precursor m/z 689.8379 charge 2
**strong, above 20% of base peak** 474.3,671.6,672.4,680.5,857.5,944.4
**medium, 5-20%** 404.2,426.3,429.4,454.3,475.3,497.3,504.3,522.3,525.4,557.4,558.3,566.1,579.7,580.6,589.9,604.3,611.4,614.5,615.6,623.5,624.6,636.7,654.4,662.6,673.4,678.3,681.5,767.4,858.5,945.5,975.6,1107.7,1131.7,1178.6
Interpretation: SLAYSPGVAEPC[Carbamidomethyl]K - 0.99
Modified residues: carbamidomethylation on C12; Formula: C60H95N15O20S; Monoisotopic mass: 1377.6599 Da; Precursor mass error: +1.0 ppm; Matched intensity: 43%; Source protein: Bifunctional malic/malolactic enzyme (ytsJ, O34962); Location: 33-45; Taxon: Bacillus subtilis; Neutral mass: 1377.661 Da; Peptide ends: one end was not made by the enzyme
Annotated peaks: 404.2 (y3); 429.4 (y8++); 504.3 (b5-H2O); 522.3 (b5); 589.9 (y11++); 604.3 (y5); 680.5 (prec-H2O++); 857.5 (y8); 858.5 (y8 isotope); 944.4 (y9); 945.5 (y9 isotope); 975.6 (b10); 1107.7 (y10); 1178.6 (y11)

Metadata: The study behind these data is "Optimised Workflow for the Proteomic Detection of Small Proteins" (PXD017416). The sample was obtained from Bacillus subtilis subsp. subtilis str. 168. Sample details: strain: 168 trp+; material: cells (intracellular proteins); extract: Lys-C digest; method: LTQ Orbitrap Elite, CID. Fragmentation method: CID. MS2 resolution: low (0.5 m/z tolerance).